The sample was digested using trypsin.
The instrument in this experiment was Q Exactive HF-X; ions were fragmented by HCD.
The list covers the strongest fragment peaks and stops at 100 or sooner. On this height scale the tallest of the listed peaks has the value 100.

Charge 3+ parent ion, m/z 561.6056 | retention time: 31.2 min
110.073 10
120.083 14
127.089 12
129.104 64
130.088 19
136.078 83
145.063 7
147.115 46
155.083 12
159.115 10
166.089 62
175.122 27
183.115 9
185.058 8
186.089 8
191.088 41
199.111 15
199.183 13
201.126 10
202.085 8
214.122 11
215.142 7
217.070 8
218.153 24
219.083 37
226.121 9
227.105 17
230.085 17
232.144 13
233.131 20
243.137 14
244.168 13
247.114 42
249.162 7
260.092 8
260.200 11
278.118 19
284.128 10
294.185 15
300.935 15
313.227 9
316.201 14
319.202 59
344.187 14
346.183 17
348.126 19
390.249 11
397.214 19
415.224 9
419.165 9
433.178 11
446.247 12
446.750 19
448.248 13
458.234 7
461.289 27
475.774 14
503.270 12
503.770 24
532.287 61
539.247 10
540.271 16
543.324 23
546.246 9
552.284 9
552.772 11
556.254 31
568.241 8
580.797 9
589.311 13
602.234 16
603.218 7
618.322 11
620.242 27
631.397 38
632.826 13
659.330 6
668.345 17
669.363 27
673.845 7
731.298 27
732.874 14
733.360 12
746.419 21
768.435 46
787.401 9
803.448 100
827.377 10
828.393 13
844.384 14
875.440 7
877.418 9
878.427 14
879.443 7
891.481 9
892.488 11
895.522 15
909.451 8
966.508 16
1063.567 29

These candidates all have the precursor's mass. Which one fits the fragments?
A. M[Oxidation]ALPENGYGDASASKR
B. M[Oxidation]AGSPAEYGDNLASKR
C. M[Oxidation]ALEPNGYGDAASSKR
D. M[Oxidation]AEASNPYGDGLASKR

D, namely M[Oxidation]AEASNPYGDGLASKR.

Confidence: 99%
Peaks accounted for: 136.078 [Imm-Y], 155.083 [b2-CH4SO], 175.122 [y1], 191.088 [a2], 219.083 [b2], 284.128 [b3-CH4SO], 316.201 [y6(2+)], 348.126 [b3], 390.249 [y3], 419.165 [b4], 433.178 [int. PYGD], 461.289 [y4], 532.287 [y10(2+)], 540.271 [precursor-CH4SO(3+)], 580.797 [y11-NH3(2+)], 589.311 [y11(2+)], 602.234 [b6-H2O], 603.218 [b6-NH3], 620.242 [b6], 631.397 [y6], 632.826 [y12(2+)], 668.345 [y13(2+)], 732.874 [y14(2+)], 746.419 [y7], 803.448 [y8], 966.508 [y9], 1063.567 [y10]